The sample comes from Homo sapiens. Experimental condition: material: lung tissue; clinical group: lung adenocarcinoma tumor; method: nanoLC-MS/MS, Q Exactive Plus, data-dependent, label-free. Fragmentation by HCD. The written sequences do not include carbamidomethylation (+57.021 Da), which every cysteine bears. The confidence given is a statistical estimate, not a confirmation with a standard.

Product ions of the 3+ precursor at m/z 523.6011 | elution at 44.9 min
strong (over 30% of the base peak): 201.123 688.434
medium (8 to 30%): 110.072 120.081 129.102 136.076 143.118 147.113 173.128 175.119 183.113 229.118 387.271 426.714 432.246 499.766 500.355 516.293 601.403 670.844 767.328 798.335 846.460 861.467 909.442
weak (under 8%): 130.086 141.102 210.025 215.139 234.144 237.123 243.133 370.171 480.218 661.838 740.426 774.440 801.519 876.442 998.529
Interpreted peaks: 147.113 (y1 +K), 234.144 (y2 +S), 432.246 (y4 +PT), 774.440 (y8), 861.467 (y9 +S), 998.529 (y10 +H), 499.766 (y10(2+)), 670.844 (y14(2+)), 229.118 (b2 +DL), 129.102 (y1-18), 130.086 (y1-17), 661.838 (y14-18(2+)), 201.123 (a2), 110.072 (imm(H))
Rank 1: DLGGDIHSGTALPTSK
Confidence: very likely
Runners-up: none
PTMs: none
Formula: C66H109N19O25
Precursor mass error: -1.7 ppm
Bond coverage: 7 of 15
Protein match: Afadin (AFDN, P55196)
Location: 535-550
Order not fixed by the main ion series: D1-L2, G3-I6, G9-L12, P13-T14